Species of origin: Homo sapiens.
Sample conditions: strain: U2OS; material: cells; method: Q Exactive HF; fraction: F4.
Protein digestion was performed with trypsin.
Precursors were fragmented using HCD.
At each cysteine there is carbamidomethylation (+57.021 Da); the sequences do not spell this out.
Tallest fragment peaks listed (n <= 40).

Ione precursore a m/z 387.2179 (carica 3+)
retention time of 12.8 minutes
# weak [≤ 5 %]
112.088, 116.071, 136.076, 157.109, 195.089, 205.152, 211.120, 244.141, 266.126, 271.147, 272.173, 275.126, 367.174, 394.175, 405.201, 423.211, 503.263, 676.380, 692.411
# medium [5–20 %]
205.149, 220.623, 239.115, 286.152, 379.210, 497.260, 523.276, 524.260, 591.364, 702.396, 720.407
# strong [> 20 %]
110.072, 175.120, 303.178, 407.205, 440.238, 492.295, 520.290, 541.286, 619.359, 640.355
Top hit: RSYLVTHQR
P(correct): 99%
Could also be: none found
Modifications: none; Molecular formula: C50H82N18O14; Precursor error: +5.2 ppm; Bond coverage: 7 of 8; Neutral mass: 1158.632 Da; Residues the ladder does not order: R1-S2
Interpreted peaks: 110.072 -> imm. H, 112.088 -> imm. R-17, 136.076 -> imm. Y, 157.109 -> y1-18, 175.120 -> y1, 211.120 -> int. TH-28, 220.623 -> y3^2+, 239.115 -> int. TH, 244.141 -> b2, 266.126 -> int. HQ, 271.147 -> y4^2+, 286.152 -> y2-17, 303.178 -> y2, 367.174 -> int. THQ, 379.210 -> a3, 407.205 -> b3, 423.211 -> y3-17, 440.238 -> y3, 492.295 -> a4, 503.263 -> b4-17, 520.290 -> b4, 523.276 -> y4-18, 524.260 -> y4-17, 541.286 -> y4, 591.364 -> a5, 619.359 -> b5, 640.355 -> y5, 692.411 -> a6, 702.396 -> b6-18, 720.407 -> b6